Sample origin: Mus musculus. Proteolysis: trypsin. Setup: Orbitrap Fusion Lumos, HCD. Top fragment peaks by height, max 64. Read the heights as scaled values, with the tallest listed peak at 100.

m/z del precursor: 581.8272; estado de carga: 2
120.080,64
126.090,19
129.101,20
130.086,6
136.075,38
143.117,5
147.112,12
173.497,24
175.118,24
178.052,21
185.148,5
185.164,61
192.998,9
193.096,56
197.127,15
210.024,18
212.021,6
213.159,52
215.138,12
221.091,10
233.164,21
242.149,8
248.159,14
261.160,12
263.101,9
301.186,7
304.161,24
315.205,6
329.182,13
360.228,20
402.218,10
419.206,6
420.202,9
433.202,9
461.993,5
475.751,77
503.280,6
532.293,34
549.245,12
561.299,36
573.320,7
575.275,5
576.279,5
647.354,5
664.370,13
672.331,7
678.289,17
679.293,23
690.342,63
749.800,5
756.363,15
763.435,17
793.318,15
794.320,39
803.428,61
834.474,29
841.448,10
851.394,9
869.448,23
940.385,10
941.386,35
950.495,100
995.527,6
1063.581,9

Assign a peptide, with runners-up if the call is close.
#1 VLFLEKEER - 99%

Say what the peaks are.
{"imm. F": 120.08, "y1+": 175.12, "a2+": 185.16, "b2+": 213.16, "internal-LF-CO": 233.16, "internal-LF": 261.16, "y2+": 304.16, "b3+": 360.23, "y6++": 402.22, "y3+": 433.20, "y7++": 475.75, "y8++": 532.29, "y4+": 561.30, "p-NH3++": 573.32, "y5-H2O+": 672.33, "y5+": 690.34, "y6+": 803.43, "y7+": 950.50, "y8+": 1063.58}
Another precursor seems to contribute: GYFDEEMNR/2 at m/z 580.74, with b2+ 221.09, y3+ 420.20, y4+ 549.25, y5+ 678.29, y6+ 793.32, y7+ 940.39